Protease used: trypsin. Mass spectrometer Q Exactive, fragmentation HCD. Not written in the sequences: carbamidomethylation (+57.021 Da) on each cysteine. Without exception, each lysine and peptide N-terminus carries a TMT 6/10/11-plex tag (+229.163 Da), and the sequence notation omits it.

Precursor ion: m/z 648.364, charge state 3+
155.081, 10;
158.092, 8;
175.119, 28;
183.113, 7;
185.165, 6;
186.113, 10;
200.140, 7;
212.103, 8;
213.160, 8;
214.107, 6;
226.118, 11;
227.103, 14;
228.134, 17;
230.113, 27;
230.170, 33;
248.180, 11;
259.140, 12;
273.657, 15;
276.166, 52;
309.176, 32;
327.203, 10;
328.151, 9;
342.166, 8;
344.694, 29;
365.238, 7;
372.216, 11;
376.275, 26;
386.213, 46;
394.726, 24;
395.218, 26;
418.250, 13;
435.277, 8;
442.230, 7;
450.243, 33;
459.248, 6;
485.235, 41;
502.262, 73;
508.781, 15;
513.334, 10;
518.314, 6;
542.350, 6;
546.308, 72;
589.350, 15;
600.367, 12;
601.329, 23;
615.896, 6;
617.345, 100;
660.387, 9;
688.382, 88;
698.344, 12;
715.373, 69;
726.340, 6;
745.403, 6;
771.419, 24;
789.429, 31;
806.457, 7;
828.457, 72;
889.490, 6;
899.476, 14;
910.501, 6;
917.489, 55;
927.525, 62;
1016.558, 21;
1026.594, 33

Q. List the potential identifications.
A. STQAATQVVLNVPETR, 99%

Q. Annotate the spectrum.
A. b4 = 617.35, b5 = 688.38, y4 = 502.26, b3 = 546.31, y7 = 828.46, y6 = 715.37, y8 = 927.53, b7 = 917.49, y2 = 276.17, y4-17 = 485.24, y9 = 1026.59, whole tag = 230.17, b6 = 789.43, y1 = 175.12, TQ internal = 230.11, b6-18 = 771.42, y5 = 601.33, b8 = 1016.56, QV internal = 228.13, a4 = 589.35, PE internal = 227.10, b7-18 = 899.48, b2 = 418.25, y6-17 = 698.34, y2-17 = 259.14, QVV internal = 327.20, a5 = 660.39, PET internal = 328.15, TQ-18 internal = 212.10, VL internal = 213.16, y1-17 = 158.09, QV-28 internal = 200.14, a7 = 889.49, a3 = 518.31, y8-17 = 910.50, VL-28 internal = 185.17